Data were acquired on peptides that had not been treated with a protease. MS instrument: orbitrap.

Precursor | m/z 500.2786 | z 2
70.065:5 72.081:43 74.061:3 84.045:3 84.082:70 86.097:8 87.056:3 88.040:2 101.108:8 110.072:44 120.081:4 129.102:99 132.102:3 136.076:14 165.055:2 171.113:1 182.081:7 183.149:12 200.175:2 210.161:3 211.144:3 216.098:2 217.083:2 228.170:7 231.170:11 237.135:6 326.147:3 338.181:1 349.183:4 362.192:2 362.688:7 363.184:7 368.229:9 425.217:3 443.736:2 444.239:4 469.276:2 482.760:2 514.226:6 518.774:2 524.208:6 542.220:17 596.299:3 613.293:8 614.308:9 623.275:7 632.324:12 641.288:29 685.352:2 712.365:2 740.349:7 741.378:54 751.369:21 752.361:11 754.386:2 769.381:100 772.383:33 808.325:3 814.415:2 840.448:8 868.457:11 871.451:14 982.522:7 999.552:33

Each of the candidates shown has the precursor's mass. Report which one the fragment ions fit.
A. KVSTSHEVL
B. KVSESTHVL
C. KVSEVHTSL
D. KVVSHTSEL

KVSESTHVL, listed as B.

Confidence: 99%
Fragment assignments: 769.38 -> b7, 84.08 -> imm(K-NH3), 110.07 -> imm(H), 72.08 -> imm(V), 772.38 -> y7, 999.55 -> p, 751.37 -> b7-H2O, 871.45 -> y8, 632.32 -> b6, 868.46 -> b8, 752.36 -> b7-NH3, 231.17 -> y2, 614.31 -> b6-H2O, 368.23 -> y3, 86.10 -> imm(L/I), 101.11 -> a1, 228.17 -> b2, 237.14 -> int(HV), 425.22 -> int(STHV), 74.06 -> imm(T), 84.05 -> imm(E-H2O), 326.15 -> int(STH), 210.16 -> b2-H2O, 211.14 -> b2-NH3, 132.10 -> y1, 200.18 -> a2, 469.28 -> y4, 685.35 -> y6, 217.08 -> int(SE), 338.18 -> int(THV)